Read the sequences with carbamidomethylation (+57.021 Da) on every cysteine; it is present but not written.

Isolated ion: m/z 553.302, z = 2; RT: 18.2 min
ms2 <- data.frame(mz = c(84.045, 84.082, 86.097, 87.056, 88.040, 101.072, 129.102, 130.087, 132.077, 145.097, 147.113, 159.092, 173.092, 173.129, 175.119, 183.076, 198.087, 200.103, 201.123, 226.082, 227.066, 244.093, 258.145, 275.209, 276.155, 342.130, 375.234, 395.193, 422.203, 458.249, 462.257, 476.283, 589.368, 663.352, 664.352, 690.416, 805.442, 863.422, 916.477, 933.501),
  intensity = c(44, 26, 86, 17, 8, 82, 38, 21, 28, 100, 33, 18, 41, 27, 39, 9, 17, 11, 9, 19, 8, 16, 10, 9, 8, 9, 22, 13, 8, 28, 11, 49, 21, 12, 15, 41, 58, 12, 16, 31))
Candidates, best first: {"TAQDTLTTVR": 0.99}
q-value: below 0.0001
From protein: Apolipoprotein C-III (APOC3, A0ABI7YC48)
Position in protein: 90-99
Species: Felis catus
Peak assignments: 84.045 (immonium Q-NH3); 86.097 (immonium L/I); 88.040 (immonium D); 101.072 (immonium Q); 145.097 (a2); 173.092 (b2); 173.129 (int TV-CO); 175.119 (y1); 200.103 (int AQ); 201.123 (int TV); 244.093 (int QD); 375.234 (y3); 458.249 (y8-H2O^2+); 476.283 (y4); 589.368 (y5); 690.416 (y6); 805.442 (y7); 916.477 (y8-NH3); 933.501 (y8)

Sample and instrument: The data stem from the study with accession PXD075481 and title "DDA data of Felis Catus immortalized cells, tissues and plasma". The biological material was derived from Felis catus. Conditions of this sample: material: brain tissue; health: healthy. Proteolysis: trypsin. The peptide ions were fragmented by HCD; the mass spectrometer was Q Exactive HF.